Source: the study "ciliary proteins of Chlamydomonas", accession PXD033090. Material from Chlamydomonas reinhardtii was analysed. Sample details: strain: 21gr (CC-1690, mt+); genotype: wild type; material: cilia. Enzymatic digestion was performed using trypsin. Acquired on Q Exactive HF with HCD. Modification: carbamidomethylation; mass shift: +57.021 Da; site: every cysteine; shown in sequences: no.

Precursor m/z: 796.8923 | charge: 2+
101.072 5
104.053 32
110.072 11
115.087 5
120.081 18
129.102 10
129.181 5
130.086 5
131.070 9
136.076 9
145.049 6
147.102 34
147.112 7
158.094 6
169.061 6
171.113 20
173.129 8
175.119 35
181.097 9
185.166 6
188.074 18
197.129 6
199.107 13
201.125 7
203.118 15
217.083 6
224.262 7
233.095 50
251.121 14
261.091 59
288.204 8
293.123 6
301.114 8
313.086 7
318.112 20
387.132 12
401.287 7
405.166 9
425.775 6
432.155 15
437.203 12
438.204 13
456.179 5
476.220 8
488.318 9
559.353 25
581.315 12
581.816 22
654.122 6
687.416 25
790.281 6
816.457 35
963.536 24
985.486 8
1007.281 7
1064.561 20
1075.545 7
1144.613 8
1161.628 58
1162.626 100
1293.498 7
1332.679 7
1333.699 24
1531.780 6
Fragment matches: 175.119 y(1) | 288.204 y(2) | 401.287 y(3) | 488.318 y(4) | 559.353 y(5) | 687.416 y(6) | 816.457 y(7) | 963.536 y(8) | 1064.561 y(9) | 1161.628 y(10) | 581.315 y(10)++ | 1332.679 y(12) | 261.091 b(2) | 318.112 b(3) | 432.155 b(4) | 158.094 y(1)-NH3 | 1144.613 y(10)-NH3 | 233.095 a(2) | 171.113 int PT-CO | 173.129 int SL-CO | 181.097 int PT-H2O | 199.107 int PT | 201.125 int SL | 301.114 int EGN | 101.072 imm(Q) | 104.053 imm(M) | 120.081 imm(F)
Putative IDs:
- MEGNPTFEQASLLR, probability 99%
Modified residues: none
Monoisotopic mass: 1591.7664 Da
Error: +2.3 ppm
Intensity explained: 55%
Backbone bonds with an ion: 12 of 13
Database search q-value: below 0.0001
Source protein: MIR domain-containing protein (CHLRE_16g665450v5, A0A2K3CTW4)
Location: 1944-1957
Organism: Chlamydomonas reinhardtii
Order not shown by the fragments: M1-E2